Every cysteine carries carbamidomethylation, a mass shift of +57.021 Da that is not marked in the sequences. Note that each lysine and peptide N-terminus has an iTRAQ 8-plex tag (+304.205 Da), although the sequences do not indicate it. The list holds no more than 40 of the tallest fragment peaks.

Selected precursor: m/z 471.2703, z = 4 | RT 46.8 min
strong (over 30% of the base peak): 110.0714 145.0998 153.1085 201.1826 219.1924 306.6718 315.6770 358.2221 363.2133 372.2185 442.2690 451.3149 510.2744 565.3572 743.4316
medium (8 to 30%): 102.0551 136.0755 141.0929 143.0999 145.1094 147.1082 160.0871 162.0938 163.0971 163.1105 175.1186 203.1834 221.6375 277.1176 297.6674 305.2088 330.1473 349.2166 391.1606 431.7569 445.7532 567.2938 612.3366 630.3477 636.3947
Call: HSTIFENLANK (0.99)
Mods: only the fixed ones
Formula: C70[13C]14H136N22[15N]2O24
Theoretical neutral mass: 1881.0570 Da
Share of listed intensity explained: 60%
Backbone bonds with an ion: 9 of 10
Observed mass: 1881.052 Da
Order taken from the database: S2-T3
What each peak is:
451.3149: y1
565.3572: y2
636.3947: y3
442.2690: b1
221.6375: b1^2
630.3477: b3
315.6770: b3^2
743.4316: b4
372.2185: b4^2
445.7532: b5^2
510.2744: b6^2
567.2938: b7^2
612.3366: b3-18
306.6718: b3-18^2
363.2133: b4-18^2
277.1176: internal FE
391.1606: internal FEN
102.0551: immonium E
110.0714: immonium H
305.2088: whole tag

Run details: Organism(s): Homo sapiens. Conditions of this sample: material: uterosacral ligament connective tissue. The protein sample was treated with trypsin for digestion. Which instrument? Q Exactive.